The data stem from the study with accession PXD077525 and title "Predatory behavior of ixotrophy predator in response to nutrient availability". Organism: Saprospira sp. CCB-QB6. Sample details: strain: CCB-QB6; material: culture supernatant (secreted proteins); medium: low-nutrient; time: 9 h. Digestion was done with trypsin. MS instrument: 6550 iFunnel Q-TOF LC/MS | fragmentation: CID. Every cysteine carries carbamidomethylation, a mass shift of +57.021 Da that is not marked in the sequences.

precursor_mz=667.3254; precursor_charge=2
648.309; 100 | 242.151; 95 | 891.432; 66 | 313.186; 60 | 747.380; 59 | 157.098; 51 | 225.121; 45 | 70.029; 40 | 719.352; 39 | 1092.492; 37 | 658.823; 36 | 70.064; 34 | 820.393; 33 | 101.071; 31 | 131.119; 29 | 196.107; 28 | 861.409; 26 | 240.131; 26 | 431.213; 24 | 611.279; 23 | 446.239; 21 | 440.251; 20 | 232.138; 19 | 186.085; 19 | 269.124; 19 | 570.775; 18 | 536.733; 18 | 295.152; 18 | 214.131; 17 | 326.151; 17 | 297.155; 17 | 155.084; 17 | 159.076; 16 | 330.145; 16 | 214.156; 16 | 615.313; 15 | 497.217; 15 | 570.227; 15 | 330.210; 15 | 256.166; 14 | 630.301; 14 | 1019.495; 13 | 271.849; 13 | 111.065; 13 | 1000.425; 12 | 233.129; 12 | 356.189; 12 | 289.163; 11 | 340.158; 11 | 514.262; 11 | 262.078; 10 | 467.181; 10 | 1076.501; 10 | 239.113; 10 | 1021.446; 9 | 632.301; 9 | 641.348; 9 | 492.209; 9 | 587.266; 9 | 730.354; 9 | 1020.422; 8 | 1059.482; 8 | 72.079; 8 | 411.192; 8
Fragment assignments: 648.309 y6+ | 891.432 y9+ | 719.352 y7+ | 658.823 parent-NH3++ | 70.064 imm(P) | 820.393 y8+ | 101.071 imm(Q) | 240.131 b3-H2O+ | 232.138 y2+ | 214.131 y2-H2O+ | 297.155 b4-H2O+ | 159.076 b2+ | 615.313 b7+ | 630.301 y6-H2O+ | 1019.495 y10+ | 289.163 y3+ | 514.262 b6+ | 1076.501 y11+ | 1059.482 y11-NH3+ | 72.079 imm(V)
Peptide call: GTVGQATAPFDGGR, 0.99
PTMs: none; Formula: C56H88N18O20; Explained intensity: 36%; Bonds covered: 9 of 13; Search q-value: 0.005; Protein: MAM domain-containing protein (SGRA_0782, H6L1Y3); Position in protein: 215-228; Order not fixed by the main ion series: G1-T2, P9-D11, G13-R14